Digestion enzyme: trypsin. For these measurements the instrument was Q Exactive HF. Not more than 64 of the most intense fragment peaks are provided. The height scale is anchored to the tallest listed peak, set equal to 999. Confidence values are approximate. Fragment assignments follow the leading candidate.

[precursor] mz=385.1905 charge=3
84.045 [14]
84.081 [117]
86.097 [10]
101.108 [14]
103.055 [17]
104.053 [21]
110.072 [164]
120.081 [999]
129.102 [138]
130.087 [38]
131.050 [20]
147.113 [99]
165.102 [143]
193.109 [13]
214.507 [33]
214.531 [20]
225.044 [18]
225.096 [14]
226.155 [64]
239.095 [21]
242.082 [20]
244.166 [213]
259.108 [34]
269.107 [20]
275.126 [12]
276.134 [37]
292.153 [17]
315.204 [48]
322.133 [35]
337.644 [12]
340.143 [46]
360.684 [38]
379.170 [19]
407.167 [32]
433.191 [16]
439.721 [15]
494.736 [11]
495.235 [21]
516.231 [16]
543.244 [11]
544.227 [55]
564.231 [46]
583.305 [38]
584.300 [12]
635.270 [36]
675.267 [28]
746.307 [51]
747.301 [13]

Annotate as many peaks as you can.
ion	m/z
y1	147.113
y2	244.166
y3	315.204
y5	583.305
y5^2	292.153
y6^2	360.684
y8^2	439.721
b2	276.134
y1-H2O	129.102
y1-NH3	130.087
y2-H2O	226.155
y9-H2O^2	494.736
y9-NH3^2	495.235
b2-NH3	259.108
int(SH)	225.096
int(HM)	269.107
int(HH)	275.126
int(HMA)	340.143
int(ASHH)	433.191
immonium Q-NH3	84.045
immonium K-NH3	84.081
immonium K	101.108
immonium M	104.053
immonium H	110.072
immonium F	120.081

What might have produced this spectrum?
1. FQASHHMAPK | 0.99